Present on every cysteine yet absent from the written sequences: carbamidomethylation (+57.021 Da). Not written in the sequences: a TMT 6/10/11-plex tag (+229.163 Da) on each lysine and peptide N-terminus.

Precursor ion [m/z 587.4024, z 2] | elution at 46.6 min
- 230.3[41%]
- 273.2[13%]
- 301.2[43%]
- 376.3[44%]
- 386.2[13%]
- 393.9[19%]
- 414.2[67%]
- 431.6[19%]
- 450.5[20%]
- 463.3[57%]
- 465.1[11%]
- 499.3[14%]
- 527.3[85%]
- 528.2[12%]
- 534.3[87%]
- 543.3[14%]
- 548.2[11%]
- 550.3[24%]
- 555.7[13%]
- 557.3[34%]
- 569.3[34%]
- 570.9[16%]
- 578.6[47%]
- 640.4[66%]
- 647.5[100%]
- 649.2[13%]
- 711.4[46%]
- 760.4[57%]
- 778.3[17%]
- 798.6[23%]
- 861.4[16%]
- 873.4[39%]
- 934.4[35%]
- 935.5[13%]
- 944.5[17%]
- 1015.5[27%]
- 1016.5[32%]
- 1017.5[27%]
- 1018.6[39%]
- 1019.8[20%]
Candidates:
1. AILLASK - tentative, 50%
2. ALLLASK - tentative, 50%
Ions assigned (first sequence): 647.5 -> y4, 534.3 -> y3, 527.3 -> b3, 414.2 -> b2, 640.4 -> b4, 463.3 -> y2, 760.4 -> y5, 578.6 -> p-H2O++, 711.4 -> b5, 376.3 -> y1, 301.2 -> b1, 873.4 -> y6, 499.3 -> a3, 386.2 -> a2, 273.2 -> a1, 528.2 -> b3 13C

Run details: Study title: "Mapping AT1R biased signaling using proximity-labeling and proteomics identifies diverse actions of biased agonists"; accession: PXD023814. The sample originates from Homo sapiens. Recorded for this sample: material: cells (streptavidin-enriched proximity-labeled proteins); genotype: doxycycline-inducible AT1R-APEX overexpression; extract: biotin-streptavidin enrichment; method: TMT multiplexed labeling, Orbitrap. The digestion used trypsin. Fragmentation: CID. Expect fragment mass errors of up to 0.5 m/z.